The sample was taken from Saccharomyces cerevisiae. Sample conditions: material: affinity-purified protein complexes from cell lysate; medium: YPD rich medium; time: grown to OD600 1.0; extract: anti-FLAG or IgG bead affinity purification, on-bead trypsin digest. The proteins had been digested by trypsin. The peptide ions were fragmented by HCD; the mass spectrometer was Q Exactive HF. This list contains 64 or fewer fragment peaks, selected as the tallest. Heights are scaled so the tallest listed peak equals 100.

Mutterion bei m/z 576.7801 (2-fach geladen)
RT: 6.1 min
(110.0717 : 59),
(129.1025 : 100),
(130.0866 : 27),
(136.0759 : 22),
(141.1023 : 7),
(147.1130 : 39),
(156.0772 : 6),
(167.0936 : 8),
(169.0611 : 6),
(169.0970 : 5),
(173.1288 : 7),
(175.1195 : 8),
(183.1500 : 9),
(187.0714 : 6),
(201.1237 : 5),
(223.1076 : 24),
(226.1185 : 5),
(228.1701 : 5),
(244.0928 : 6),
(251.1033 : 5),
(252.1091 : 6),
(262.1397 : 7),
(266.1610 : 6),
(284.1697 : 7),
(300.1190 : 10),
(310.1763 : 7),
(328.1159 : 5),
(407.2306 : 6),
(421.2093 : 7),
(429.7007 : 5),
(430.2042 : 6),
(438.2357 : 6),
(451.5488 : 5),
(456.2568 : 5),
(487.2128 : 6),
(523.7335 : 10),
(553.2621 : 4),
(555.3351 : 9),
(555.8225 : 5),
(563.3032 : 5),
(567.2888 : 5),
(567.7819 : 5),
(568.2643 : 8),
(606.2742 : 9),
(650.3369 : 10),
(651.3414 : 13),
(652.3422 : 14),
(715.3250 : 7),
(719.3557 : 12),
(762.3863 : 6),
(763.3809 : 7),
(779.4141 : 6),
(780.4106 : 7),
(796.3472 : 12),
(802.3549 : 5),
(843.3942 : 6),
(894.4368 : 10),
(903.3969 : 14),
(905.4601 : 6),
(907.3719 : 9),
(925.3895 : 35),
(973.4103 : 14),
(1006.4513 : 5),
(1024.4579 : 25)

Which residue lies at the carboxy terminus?
Lysine (K)

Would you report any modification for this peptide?
No modification to report.

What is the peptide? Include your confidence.
KVENEDQYK 99%

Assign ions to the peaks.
{"y1-18": 129.10, "y1-17": 130.09, "imm Y": 136.08, "y1": 147.11, "b2": 228.17, "y2": 310.18, "y3-17": 421.21, "y3": 438.24, "y4": 553.26, "precursor-17^2": 568.26, "b6": 715.33, "y6": 796.35, "y7-18": 907.37, "y7": 925.39, "b8": 1006.45, "y8": 1024.46}

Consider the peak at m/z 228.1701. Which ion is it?
The peak at m/z 228.1701 is the ion b2, which here means the first 2 residues (KV), charge 1+.